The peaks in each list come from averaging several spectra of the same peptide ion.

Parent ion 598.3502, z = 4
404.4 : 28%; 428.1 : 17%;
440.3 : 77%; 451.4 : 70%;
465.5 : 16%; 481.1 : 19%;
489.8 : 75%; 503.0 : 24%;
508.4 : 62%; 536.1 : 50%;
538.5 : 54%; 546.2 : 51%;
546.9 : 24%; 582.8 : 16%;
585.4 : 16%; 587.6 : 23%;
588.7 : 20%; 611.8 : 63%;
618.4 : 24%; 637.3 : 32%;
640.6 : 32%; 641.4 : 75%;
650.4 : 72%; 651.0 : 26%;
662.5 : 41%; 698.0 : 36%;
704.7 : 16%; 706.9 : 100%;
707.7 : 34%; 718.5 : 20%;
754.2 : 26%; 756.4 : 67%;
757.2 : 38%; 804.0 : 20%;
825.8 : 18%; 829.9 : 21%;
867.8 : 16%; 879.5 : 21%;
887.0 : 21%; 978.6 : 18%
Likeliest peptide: (itraq8)-LTVNFVLPYTSELTGK(itraq8)
Probability: 90%
Alternatives: none close
Elemental formula: C97[13C]14H180N24[15N]2O31; Explained intensity: 32%; Order not shown by the fragments: L1-V3, P8-T14
Labelled peaks:
451.4: y1
508.4: y2
650.4: y9++
706.9: y10++
756.4: y11++
829.9: y12++
887.0: y13++
618.4: b3
879.5: b5
978.6: b6

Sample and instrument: The material is from Arabidopsis thaliana. Method used for fragmentation: CID. Expect fragment mass errors of up to 0.5 m/z.